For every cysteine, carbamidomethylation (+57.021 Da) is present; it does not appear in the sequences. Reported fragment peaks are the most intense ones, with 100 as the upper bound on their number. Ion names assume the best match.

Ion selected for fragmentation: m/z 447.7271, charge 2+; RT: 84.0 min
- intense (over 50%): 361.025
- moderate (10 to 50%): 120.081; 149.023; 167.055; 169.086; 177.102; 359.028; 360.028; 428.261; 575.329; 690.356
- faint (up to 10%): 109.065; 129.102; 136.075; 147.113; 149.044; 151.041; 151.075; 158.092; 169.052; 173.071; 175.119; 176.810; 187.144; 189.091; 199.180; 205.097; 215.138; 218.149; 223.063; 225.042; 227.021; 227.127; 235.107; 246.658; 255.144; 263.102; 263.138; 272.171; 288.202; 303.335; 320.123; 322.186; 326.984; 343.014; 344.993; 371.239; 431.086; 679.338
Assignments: 175.119 [y1 +R] | 272.171 [y2 +P] | 371.239 [y3 +V] | 428.261 [y4 +G] | 575.329 [y5 +F] | 690.356 [y6 +D] | 205.097 [b2 +GF] | 320.123 [b3 +D] | 158.092 [y1-17] | 255.144 [y2-17] | 177.102 [a2] | 120.081 [immonium F]
Rank 1: GFDFGVPR 99%
PTMs: none; Calculated mass: 893.4396 Da; Explained intensity: 28%; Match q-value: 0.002; Observed mass: 893.440 Da; Cleavage: one end was not made by the enzyme; Order taken from the database: G1-F2

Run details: The enzyme used for digestion was trypsin. Analysis was carried out on Q Exactive HF.